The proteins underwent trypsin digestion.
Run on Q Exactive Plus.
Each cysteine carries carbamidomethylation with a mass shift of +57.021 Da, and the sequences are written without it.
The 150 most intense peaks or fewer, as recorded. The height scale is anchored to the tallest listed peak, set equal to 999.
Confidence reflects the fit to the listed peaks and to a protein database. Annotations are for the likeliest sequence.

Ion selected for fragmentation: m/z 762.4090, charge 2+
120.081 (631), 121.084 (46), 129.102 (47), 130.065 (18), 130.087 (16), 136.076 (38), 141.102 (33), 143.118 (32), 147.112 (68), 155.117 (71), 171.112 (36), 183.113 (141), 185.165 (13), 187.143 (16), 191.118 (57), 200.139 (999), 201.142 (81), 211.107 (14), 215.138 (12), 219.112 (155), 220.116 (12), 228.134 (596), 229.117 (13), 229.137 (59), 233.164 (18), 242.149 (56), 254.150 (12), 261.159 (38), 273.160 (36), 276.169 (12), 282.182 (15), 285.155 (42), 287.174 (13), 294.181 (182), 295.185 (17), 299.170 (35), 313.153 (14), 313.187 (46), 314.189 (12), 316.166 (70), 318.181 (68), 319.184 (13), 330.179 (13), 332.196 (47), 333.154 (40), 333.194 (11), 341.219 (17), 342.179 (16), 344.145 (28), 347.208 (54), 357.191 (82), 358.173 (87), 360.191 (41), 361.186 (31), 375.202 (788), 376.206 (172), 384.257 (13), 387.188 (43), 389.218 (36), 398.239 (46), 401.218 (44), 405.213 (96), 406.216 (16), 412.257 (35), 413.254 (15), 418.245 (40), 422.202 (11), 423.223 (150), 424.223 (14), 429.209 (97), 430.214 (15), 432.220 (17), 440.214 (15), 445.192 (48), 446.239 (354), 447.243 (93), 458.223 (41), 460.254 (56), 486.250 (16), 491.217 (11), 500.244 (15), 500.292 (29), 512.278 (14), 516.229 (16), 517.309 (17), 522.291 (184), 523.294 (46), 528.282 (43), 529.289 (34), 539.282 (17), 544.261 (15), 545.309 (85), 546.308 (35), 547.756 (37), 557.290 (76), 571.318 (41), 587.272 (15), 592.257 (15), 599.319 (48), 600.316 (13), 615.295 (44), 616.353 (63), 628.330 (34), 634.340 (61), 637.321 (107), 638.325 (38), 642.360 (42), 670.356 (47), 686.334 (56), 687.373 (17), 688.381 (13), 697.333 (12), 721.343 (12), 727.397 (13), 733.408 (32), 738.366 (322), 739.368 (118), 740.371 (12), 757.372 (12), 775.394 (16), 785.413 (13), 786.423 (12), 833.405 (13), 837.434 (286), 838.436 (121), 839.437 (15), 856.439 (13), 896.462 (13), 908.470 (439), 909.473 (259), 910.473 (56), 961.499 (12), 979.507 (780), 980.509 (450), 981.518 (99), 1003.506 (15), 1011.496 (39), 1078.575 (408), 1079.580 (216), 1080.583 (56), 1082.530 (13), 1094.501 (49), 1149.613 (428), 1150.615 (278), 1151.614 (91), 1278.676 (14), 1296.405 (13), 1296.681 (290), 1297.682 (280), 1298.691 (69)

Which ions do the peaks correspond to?
ion	m/z
y1 +K	147.11
y2 +F	294.18
y3 +E	423.22
y4 +V	522.29
y5 +D	637.32
y6 +T	738.37
y7 +V	837.43
y8 +A	908.47
y9 +A	979.51
y10 +V	1078.58
y11 +A	1149.61
y12 +F	1296.68
b2 +NL	228.13
b3 +F	375.20
b4 +A	446.24
b5 +V	545.31
y1-18	129.10
y1-17	130.09
y2-18	276.17
y3-18	405.21
y6-17	721.34
y9-18	961.50
y12-18	1278.68
b2-17	211.11
b3-18	357.19
b3-17	358.17
b4-17	429.21
b5-17	528.28
b6-17	599.32
b7-17	670.36
a2	200.14
a3	347.21
a4	418.25
a5	517.31
internal AV-28	143.12
internal AV	171.11
internal FA-28	191.12
internal FA	219.11
internal VE	229.12
internal LF-28	233.16
internal AVA	242.15
internal LF	261.16
internal AVAA	313.19
internal FAV	318.18
internal LFA	332.20
internal VAAV	341.22
internal DVE	344.15
internal AVTD	387.19
internal FAVA	389.22
internal TDVE	445.19
immonium F	120.08
immonium F isotope	121.08
a2 isotope	201.14
internal FA isotope	220.12
b2 isotope	229.14
y2 isotope	295.19
internal AVAA isotope	314.19
internal FAV isotope	319.18
b3 isotope	376.21
y3-18 isotope	406.22
y3 isotope	424.22
b4-17 isotope	430.21
b4 isotope	447.24
y4 isotope	523.29
b5 isotope	546.31
y5 isotope	638.33
y6 isotope	739.37
y6 2nd isotope	740.37
y7 isotope	838.44
y7 2nd isotope	839.44
y8 isotope	909.47
y8 2nd isotope	910.47
y9 isotope	980.51
y9 2nd isotope	981.52
y10 isotope	1079.58
y10 2nd isotope	1080.58
y11 isotope	1150.62
y11 2nd isotope	1151.61
y12 isotope	1297.68
y12 2nd isotope	1298.69

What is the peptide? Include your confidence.
NLFAVAAVTDVEFK (prob. 0.99)

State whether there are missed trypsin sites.
No site was missed.

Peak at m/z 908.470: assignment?
m/z: 908.470 | Ion: y8 | Description: the last 8 residues (AVTDVEFK), charge 1+